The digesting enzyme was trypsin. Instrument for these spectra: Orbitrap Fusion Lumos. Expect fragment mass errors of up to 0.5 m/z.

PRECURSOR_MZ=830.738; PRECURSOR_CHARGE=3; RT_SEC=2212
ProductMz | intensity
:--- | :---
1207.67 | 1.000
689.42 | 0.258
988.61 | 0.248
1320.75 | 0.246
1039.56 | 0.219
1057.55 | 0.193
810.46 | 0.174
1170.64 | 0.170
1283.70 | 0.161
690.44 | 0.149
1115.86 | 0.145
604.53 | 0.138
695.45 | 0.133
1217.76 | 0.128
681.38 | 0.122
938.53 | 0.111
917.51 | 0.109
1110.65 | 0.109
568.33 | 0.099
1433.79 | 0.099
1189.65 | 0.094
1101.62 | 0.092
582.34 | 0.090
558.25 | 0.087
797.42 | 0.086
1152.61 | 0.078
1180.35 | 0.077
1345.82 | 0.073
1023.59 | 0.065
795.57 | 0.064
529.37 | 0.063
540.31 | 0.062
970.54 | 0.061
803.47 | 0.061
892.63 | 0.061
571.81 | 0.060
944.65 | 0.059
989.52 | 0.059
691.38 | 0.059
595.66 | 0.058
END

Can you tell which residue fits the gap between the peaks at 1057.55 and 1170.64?
Gap: 113.09 | Match: leucine or isoleucine (L/I) | Residue mass: 113.08

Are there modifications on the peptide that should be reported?
None to report.

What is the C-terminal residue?
R = arginine.

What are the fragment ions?
529.37: b9^2
582.34: y4
604.53: y10^2
695.45: y5
810.46: y6
938.53: y7
944.65: y16^2
1039.56: y8
1057.55: b9
1110.65: y9
1115.86: y19^2
1152.61: b10-H2O
1170.64: b10
1180.35: y20^2
1189.65: y10-H2O
1207.67: y10
1283.70: b11
1320.75: y11
1433.79: y12

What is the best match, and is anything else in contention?
MEDNITTDHIIPATQDILMYR (very strong)

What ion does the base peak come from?
The peak at m/z 1207.67 belongs to y10, i.e. the last 10 residues (PATQDILMYR), charge 1+.

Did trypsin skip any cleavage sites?
It has none.

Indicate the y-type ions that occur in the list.
y4, y5, y6, y7, y8, y9, y10, y11, y12, y16, y19 and y20.

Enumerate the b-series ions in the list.
b9, b10 and b11.